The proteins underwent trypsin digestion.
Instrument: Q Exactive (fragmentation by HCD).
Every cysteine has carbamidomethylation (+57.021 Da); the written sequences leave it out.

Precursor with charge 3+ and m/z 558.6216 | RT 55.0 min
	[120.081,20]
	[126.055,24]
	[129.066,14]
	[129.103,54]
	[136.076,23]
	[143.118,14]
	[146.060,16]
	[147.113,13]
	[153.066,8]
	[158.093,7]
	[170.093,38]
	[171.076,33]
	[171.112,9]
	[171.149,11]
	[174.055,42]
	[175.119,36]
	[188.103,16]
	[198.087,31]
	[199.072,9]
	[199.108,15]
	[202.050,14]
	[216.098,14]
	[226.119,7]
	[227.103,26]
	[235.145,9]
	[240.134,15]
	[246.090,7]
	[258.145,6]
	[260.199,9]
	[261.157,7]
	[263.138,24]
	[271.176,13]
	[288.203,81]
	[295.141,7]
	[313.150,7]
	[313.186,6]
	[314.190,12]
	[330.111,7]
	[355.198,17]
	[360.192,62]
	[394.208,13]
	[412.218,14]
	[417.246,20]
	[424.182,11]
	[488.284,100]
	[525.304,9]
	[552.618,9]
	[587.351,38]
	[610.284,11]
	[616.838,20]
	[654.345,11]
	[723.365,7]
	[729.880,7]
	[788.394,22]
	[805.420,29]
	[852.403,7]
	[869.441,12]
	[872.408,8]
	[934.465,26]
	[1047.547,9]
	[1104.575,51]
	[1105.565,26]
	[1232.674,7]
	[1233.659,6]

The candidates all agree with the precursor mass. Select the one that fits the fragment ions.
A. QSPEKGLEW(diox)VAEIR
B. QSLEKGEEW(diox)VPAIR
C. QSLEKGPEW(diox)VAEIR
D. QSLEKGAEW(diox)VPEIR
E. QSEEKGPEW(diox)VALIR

QSPEKGLEW(diox)VAEIR, listed as A. Matched b and y ion counts: 15 for A, 4 for B, 10 for C, 5 for D and 4 for E.

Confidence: very likely
Marked peaks:
mz,ion
143.118,internal GL-CO
158.093,y1-NH3
171.112,internal GL
175.119,y1
188.103,a2
198.087,b2-H2O
199.072,b2-NH3
199.108,internal PE-CO
216.098,b2
227.103,internal PE
240.134,internal EK-H2O
258.145,internal EK
271.176,y2-NH3
288.203,y2
295.141,b3-H2O
313.150,b3
355.198,internal PEK
394.208,y6-H2O²⁺
412.218,internal PEKG
417.246,y3
424.182,b4-H2O
488.284,y4
525.304,internal PEKGL
552.618,prec-H2O³⁺
587.351,y5
610.284,b6-NH3
616.838,y10²⁺
654.345,internal PEKGLE
723.365,b7-NH3
729.880,y12²⁺
788.394,y6-NH3
805.420,y6
852.403,b8-NH3
869.441,b8
934.465,y7
1047.547,y8
1104.575,y9
1232.674,y10